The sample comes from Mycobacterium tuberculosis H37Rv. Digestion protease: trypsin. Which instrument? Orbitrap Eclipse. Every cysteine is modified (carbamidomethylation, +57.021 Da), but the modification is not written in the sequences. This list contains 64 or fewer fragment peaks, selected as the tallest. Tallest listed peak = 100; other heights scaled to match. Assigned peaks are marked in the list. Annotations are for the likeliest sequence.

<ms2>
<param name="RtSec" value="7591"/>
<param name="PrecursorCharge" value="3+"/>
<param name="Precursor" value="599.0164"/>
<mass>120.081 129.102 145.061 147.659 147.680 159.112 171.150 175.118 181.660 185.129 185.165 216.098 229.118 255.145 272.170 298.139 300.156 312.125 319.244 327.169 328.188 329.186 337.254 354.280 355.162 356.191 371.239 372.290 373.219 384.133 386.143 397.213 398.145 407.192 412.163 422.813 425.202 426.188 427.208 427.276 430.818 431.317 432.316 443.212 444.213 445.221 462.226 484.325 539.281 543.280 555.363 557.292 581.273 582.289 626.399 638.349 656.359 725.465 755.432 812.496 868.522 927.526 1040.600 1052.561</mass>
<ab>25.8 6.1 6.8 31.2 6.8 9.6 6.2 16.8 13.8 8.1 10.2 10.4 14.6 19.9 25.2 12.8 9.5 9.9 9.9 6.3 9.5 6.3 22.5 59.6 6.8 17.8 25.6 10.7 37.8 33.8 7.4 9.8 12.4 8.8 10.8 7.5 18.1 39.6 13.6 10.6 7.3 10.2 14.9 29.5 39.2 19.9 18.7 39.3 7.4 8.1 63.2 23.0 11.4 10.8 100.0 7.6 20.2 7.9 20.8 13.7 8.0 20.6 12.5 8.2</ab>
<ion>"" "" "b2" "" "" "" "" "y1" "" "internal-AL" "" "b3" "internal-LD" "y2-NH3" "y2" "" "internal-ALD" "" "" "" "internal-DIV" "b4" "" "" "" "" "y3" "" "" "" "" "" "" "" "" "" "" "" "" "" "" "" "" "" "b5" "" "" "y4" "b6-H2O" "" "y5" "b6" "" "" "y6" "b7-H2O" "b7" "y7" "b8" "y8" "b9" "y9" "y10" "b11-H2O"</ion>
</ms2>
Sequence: SGALDIVVIDSVAALVPR
Reliability: 0.99
Modified residues: none; Calculated monoisotopic mass: 1794.0251 Da; Error: +1.3 ppm; Explained intensity: 47%; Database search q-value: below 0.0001; From protein: Protein RecA (recA, P9WHJ3); Measured neutral mass: 1794.027 Da